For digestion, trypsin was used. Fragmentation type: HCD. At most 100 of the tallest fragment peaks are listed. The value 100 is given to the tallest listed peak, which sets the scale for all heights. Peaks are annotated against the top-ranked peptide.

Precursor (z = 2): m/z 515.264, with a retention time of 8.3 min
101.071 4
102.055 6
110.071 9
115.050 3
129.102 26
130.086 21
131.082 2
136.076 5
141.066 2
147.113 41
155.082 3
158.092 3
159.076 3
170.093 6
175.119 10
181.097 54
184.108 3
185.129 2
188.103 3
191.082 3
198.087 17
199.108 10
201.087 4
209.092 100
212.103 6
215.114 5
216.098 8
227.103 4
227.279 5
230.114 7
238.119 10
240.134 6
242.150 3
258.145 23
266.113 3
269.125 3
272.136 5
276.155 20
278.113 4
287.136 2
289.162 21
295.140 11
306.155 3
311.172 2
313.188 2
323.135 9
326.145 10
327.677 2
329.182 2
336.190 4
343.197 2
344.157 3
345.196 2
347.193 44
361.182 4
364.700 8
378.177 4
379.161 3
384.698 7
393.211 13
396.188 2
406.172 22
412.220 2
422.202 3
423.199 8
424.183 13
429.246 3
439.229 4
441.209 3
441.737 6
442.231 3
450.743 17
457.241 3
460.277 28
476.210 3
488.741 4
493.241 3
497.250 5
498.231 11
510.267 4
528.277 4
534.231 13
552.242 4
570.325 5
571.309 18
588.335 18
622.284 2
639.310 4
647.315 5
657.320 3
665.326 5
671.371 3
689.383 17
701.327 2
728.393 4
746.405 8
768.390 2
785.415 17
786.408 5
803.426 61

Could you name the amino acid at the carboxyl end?
It is lysine (K).

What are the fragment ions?
101.071 [imm. Q] | 102.055 [a1] | 115.050 [internal GG] | 129.102 [y1-H2O] | 130.086 [y1-NH3] | 131.082 [internal GT-CO] | 141.066 [internal GT-H2O] | 147.113 [y1] | 155.082 [internal PG] | 159.076 [internal GT] | 185.129 [internal LA] | 198.087 [internal GGT-H2O] | 199.108 [a2] | 201.087 [internal AE] | 209.092 [b2-H2O] | 212.103 [internal PGG] | 216.098 [internal GGT] | 227.103 [b2] | 230.114 [internal TQ] | 242.150 [internal QL] | 258.145 [y2-H2O] | 266.113 [b3-H2O] | 269.125 [internal GTQ-H2O] | 276.155 [y2] | 287.136 [internal GTQ] | 313.188 [internal QLA] | 323.135 [b4-H2O] | 329.182 [y3-H2O] | 336.190 [y6-H2O²⁺] | 343.197 [internal TQL] | 344.157 [internal GGTQ] | 345.196 [y6²⁺] | 347.193 [y3] | 364.700 [y7-H2O²⁺] | 393.211 [y8-H2O²⁺] | 424.183 [b5-H2O] | 441.209 [internal PGGTQ] | 441.737 [y9-H2O²⁺] | 442.231 [y9-NH3²⁺] | 450.743 [y9²⁺] | 460.277 [y4] | 552.242 [b6-H2O] | 570.325 [y5-H2O] | 571.309 [y5-NH3] | 588.335 [y5] | 665.326 [b7-H2O] | 671.371 [y6-H2O] | 689.383 [y6] | 728.393 [y7-H2O] | 746.405 [y7] | 785.415 [y8-H2O] | 803.426 [y8]

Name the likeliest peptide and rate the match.
* EPGGTQLAEK [0.99]

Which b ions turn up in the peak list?
b2.

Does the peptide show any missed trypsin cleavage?
The peptide contains none.